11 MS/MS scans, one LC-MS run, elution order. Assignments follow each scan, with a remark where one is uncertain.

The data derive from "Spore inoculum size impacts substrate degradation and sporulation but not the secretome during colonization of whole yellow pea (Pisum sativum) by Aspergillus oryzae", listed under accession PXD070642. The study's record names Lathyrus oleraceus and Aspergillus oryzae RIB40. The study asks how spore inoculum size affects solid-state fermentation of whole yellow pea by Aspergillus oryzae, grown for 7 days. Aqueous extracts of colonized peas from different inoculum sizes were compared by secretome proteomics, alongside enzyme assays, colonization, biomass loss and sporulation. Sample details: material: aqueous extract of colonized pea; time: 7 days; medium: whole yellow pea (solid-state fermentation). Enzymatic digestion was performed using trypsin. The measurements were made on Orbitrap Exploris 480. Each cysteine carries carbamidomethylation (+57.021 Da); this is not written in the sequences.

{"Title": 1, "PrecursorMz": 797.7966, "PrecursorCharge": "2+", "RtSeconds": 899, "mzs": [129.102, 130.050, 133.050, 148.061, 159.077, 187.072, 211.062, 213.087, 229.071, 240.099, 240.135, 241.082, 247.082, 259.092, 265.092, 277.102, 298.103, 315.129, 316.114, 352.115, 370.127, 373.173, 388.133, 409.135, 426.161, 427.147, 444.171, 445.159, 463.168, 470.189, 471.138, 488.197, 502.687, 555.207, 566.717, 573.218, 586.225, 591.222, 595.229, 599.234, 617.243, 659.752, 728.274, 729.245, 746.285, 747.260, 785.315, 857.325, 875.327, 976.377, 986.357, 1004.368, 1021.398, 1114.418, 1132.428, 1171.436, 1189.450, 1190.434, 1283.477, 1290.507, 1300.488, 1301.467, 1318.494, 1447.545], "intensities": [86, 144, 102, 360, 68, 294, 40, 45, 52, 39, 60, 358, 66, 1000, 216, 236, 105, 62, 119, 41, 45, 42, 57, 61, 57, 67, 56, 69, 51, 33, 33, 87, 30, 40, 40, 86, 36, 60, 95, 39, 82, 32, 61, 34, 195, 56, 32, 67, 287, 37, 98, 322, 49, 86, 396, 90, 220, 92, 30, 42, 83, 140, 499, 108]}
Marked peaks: 259.092 = y2-H2O | 1318.494 = b11 | 1132.428 = b9 | 148.061 = y1 | 1004.368 = b8 | 187.072 = internal-GE | 875.327 = b7 | 277.102 = y2 | 1189.450 = b10 | 746.285 = b6 | 130.050 = y1-H2O | 1301.467 = b11-NH3 | 316.114 = internal-GEE | 1447.545 = b12 | 298.103 = internal-GEE-H2O | 986.357 = b8-H2O | 595.229 = b10(2+) | 1171.436 = b10-H2O | 488.197 = b4 | 1114.418 = b9-H2O | 573.218 = y5-H2O | 1300.488 = b11-H2O | 617.243 = b5 | 445.159 = y4-H2O | 159.077 = internal-GE-CO | 857.325 = b7-H2O | 315.129 = internal-EQG | 728.274 = b6-H2O | 240.135 = b2-H2O | 591.222 = y5 | 388.133 = y3-H2O | 444.171 = internal-EEQG | 463.168 = y4 | 373.173 = b3 | 566.717 = b9(2+) | 599.234 = b5-H2O | 976.377 = a8 | 586.225 = b10-H2O(2+) | 470.189 = b4-H2O | 659.752 = b11(2+) | 502.687 = b8(2+)
Best match: KEDDEEEEQGEEE
Match confidence: 0.99

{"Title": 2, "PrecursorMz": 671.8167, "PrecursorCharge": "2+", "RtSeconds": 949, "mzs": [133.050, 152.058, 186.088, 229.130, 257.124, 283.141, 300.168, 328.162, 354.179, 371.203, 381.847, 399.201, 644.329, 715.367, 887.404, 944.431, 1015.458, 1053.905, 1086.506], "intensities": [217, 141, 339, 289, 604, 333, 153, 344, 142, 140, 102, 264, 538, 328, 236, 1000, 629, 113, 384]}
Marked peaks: 944.431 = y10 | 1015.458 = y11 | 257.124 = b4 | 644.329 = y6 | 1086.506 = y12 | 328.162 = b5 | 186.088 = b3 | 715.367 = y7 | 229.130 = a4 | 399.201 = b6 | 887.404 = y9 | 300.168 = a5 | 371.203 = a6
Best match: AGGAAAGGDAPAAEEK
Match confidence: 0.90

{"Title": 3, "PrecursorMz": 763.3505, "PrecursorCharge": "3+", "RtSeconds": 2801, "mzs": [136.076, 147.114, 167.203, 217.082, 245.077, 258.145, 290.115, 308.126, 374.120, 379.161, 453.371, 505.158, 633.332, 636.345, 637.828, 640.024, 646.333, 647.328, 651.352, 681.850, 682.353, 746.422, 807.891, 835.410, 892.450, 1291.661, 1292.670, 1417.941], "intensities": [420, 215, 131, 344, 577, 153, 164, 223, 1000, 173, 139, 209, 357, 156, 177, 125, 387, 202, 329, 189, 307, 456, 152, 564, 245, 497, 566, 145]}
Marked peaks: 374.120 = b3 | 245.077 = b2 | 1292.670 = y11+i | 835.410 = y15(2+) | 1291.661 = y11 | 136.076 = imm. Y | 646.333 = y11(2+) | 217.082 = a2 | 682.353 = y12(2+)+i | 308.126 = internal-GSY | 147.114 = y1 | 505.158 = b4 | 681.850 = y12(2+) | 379.161 = internal-GSYA | 290.115 = internal-GSY-H2O | 258.145 = y2-H2O
Best match: DEEMLGSYAPNTTDKPVYEK selected as M+1
Match confidence: 0.90

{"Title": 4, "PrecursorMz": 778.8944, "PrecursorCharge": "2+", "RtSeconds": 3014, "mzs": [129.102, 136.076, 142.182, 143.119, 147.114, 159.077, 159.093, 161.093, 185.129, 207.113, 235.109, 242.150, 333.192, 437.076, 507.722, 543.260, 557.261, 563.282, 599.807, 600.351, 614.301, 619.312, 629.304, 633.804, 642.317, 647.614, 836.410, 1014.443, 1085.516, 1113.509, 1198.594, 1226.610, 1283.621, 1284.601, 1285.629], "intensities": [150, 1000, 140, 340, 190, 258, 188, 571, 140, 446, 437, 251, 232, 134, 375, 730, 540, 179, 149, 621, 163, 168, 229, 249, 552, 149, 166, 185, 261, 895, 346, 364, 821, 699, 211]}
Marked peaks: 1113.509 = b12 | 1283.621 = b14 | 161.093 = y2 | 642.317 = b14(2+) | 557.261 = b12(2+) | 507.722 = b11(2+) | 1226.610 = b13 | 1085.516 = a12 | 159.077 = b2 | 242.150 = internal-GIA | 633.804 = b14-NH3(2+) | 629.304 = b7 | 1014.443 = b11 | 185.129 = internal-IA
Best match: TGN(deam)AGARPACGVIGIAA
Match confidence: 0.85

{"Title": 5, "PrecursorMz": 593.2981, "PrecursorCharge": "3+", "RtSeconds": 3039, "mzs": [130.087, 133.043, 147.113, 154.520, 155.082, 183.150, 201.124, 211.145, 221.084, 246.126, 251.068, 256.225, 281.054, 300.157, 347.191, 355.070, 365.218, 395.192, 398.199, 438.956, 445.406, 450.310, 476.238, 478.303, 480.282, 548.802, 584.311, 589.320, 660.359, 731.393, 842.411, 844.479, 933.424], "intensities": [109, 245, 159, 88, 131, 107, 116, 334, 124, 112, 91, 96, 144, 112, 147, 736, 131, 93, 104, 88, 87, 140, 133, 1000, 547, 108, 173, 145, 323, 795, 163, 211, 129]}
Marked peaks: 731.393 = y7 | 660.359 = y6 | 133.043 = imm. C(cam) | 844.479 = y8 | 147.113 = y1 | 347.191 = y3 | 589.320 = y5 | 476.238 = y4 | 933.424 = b10 | 130.087 = y1-NH3
Best match: QAITSAGSGCIAALEAEK selected as M+1
Match confidence: 0.90

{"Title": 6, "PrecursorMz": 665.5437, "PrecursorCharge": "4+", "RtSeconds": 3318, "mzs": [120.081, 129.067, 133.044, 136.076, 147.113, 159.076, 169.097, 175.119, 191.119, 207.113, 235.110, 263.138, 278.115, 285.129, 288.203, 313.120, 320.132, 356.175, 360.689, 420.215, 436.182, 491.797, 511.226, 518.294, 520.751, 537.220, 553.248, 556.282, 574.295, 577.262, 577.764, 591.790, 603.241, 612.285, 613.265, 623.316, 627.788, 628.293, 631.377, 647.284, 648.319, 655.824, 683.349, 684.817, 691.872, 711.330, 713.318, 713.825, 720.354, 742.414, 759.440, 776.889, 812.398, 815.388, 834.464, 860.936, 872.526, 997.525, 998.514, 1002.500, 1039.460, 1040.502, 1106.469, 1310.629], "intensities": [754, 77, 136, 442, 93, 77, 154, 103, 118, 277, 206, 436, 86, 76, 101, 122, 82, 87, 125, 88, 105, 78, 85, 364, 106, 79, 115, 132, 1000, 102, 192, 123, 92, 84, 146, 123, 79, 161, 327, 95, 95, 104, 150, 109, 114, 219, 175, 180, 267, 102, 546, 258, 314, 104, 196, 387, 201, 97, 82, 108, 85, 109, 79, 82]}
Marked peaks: 574.295 = b5-H2O | 120.081 = imm. F | 263.138 = y2 | 720.354 = b6 | 713.825 = b13(2+)+i | 713.318 = b13(2+) | 133.044 = imm. C(cam) | 360.689 = b6(2+) | 191.119 = a2 | 684.817 = b12(2+) | 815.388 = y7 | 577.262 = b10(2+) | 356.175 = b3 | 1039.460 = b9 | 511.226 = b9-H2O(2+) | 627.788 = b11(2+)
Best match: AFHVHQFGDNTNGCTSAGPHFNPF
Match confidence: 0.90

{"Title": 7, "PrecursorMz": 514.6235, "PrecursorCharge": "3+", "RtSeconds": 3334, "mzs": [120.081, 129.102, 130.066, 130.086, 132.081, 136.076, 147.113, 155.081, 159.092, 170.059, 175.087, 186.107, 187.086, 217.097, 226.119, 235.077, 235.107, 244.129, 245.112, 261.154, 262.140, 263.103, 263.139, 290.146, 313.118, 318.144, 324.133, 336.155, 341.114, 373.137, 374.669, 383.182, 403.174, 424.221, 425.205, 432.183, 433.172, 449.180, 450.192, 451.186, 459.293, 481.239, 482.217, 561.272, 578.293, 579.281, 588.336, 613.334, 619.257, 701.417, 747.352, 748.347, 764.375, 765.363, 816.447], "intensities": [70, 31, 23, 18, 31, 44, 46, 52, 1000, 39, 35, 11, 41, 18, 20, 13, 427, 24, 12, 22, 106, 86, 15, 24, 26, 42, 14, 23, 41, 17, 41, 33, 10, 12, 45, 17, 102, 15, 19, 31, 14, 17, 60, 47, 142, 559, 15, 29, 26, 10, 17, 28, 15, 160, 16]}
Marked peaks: 147.113 = y1 | 129.102 = y1-H2O | 613.334 = b5 | 130.086 = y1-NH3 | 816.447 = y8 | 588.336 = y6 | 459.293 = y5 | 701.417 = y7
Best match: LRDEVIDLEAAGIK
Match confidence: 0.90

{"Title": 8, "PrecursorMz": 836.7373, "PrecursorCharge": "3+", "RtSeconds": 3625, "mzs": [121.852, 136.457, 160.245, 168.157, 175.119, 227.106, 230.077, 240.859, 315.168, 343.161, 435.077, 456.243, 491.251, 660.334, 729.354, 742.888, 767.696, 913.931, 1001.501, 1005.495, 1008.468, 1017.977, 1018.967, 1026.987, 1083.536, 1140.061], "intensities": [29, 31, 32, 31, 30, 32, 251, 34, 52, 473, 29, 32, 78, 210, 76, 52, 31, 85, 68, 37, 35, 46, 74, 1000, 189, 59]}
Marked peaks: 1026.987 = y19(2+) | 343.161 = b3 | 230.077 = b2 | 660.334 = y6 | 1083.536 = y20(2+) | 1001.501 = y9 | 1140.061 = y21(2+) | 315.168 = a3 | 1017.977 = y19-H2O(2+) | 456.243 = b4 | 175.119 = y1
Best match: NDILPEAYSPLGSQNQVPTTGER and a sodium ion in place of a proton (+21.982 Da), position not fixed by the fragments
Match confidence: 0.40

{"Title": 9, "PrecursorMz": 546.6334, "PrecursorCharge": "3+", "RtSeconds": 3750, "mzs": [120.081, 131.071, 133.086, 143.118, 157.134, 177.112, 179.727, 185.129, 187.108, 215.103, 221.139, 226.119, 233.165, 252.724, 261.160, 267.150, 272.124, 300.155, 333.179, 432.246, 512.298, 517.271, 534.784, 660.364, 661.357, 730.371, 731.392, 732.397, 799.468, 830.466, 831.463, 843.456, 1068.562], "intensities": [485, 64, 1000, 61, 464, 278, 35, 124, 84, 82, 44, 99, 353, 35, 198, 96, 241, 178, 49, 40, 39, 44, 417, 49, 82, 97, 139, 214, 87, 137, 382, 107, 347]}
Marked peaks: 157.134 = a2 | 534.784 = y9(2+) | 1068.562 = y9 | 272.124 = internal-DVG | 300.155 = b3 | 185.129 = b2 | 843.456 = y7 | 730.371 = y6 | 660.364 = y12-H2O(2+) | 512.298 = y4
Best match: AIDVGIPQLSMHSIR selected as M+1
Match confidence: 0.90

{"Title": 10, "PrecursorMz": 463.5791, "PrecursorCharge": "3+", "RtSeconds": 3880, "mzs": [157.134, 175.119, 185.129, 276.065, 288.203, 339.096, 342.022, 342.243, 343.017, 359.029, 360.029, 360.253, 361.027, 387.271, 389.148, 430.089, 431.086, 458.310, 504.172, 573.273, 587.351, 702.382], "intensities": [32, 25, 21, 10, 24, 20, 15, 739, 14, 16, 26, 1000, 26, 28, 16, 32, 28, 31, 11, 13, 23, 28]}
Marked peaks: 157.134 = a2 | 458.310 = y4 | 387.271 = y3 | 702.382 = y6 | 175.119 = y1 | 288.203 = y2 | 587.351 = y5 | 185.129 = b2 | 573.273 = b5
Best match: AILCDIDEAVIR selected as M+1
Match confidence: 0.90

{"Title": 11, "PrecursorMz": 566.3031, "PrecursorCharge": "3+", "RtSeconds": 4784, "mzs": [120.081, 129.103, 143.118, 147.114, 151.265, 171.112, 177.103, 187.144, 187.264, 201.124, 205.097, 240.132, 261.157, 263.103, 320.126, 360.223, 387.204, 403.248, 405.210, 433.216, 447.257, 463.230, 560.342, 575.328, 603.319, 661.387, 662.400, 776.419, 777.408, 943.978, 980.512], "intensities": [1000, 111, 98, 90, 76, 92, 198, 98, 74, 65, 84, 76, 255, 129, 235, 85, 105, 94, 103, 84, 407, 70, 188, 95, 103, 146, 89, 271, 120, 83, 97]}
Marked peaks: 120.081 = imm. F | 447.257 = y4 | 776.419 = y7 | 261.157 = y2 | 320.126 = b3 | 177.103 = internal-GF-CO | 560.342 = y5 | 661.387 = y6 | 263.103 = b2 | 129.103 = y1-H2O | 603.319 = b6 | 143.118 = internal-GI-CO | 980.512 = y9 | 171.112 = internal-GI | 147.114 = y1 | 360.223 = y3 | 205.097 = internal-GF | 433.216 = b4 | 201.124 = internal-IS
Best match: FDGILGLGFDTISVNK selected as M+1
Match confidence: 0.99